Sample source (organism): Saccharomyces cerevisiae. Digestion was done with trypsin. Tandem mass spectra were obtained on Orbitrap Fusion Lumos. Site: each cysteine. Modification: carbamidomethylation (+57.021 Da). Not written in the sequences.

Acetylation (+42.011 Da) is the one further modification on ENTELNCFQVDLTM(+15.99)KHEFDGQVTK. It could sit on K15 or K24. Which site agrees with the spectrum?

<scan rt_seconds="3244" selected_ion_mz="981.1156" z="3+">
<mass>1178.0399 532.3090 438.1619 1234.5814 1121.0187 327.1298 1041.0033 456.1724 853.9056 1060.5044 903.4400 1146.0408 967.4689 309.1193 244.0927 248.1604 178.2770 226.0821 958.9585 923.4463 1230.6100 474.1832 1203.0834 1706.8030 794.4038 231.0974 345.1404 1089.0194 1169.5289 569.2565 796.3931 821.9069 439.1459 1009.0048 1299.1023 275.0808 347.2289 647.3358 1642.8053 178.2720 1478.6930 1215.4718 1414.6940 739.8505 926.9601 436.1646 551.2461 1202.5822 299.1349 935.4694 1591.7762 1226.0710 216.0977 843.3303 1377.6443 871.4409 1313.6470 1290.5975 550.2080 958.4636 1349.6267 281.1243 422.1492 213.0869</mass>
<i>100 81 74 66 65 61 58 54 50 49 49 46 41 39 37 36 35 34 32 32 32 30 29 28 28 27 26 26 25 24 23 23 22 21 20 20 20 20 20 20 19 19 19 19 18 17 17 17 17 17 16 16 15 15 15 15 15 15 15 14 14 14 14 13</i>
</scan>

The modified site is K15, giving ENTELNCFQVDLTM(+15.99)K(+42.01)HEFDGQVTK. A modification at K15 accounts for y2 at 248.1604, y5 at 532.3090 and y9 at 1060.5044, whereas one at K24 does not.

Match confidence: 0.90
Fragment annotation: 248.16 y2; 347.23 y3; 532.31 y5; 647.34 y6; 794.40 y7; 923.45 y8; 1060.50 y9; 1230.61 y10; 1377.64 y11; 1478.69 y12; 739.85 y12(2+); 1591.78 y13; 796.39 y13(2+); 1706.80 y14; 853.91 y14(2+); 903.44 y15(2+); 967.47 y16(2+); 1041.00 y17(2+); 1121.02 y18(2+); 1178.04 y19(2+); 1234.58 y20(2+); 1299.10 y21(2+); 1349.63 y22(2+); 244.09 b2; 345.14 b3; 474.18 b4; 1313.65 y11-CH4SO; 1414.69 y12-CH4SO; 1642.81 y14-CH4SO; 821.91 y14-CH4SO(2+); 871.44 y15-CH4SO(2+); 935.47 y16-CH4SO(2+); 958.46 y16-H2O(2+); 958.96 y16-NH3(2+); 1009.00 y17-CH4SO(2+); 1089.02 y18-CH4SO(2+); 1146.04 y19-CH4SO(2+); 1169.53 y19-NH3(2+); 1202.58 y20-CH4SO(2+); 1226.07 y20-NH3(2+); 1290.60 y21-NH3(2+); 226.08 b2-H2O; 327.13 b3-H2O; 456.17 b4-H2O; 569.26 b5-H2O; 843.33 b7-H2O; 216.10 a2; 213.09 int(TE-H2O); 231.10 int(TE); 275.08 int(NC); 422.15 int(NCF); 436.16 int(CFQ); 550.21 int(NCFQ); 1203.08 y20-CH4SO(2+)+i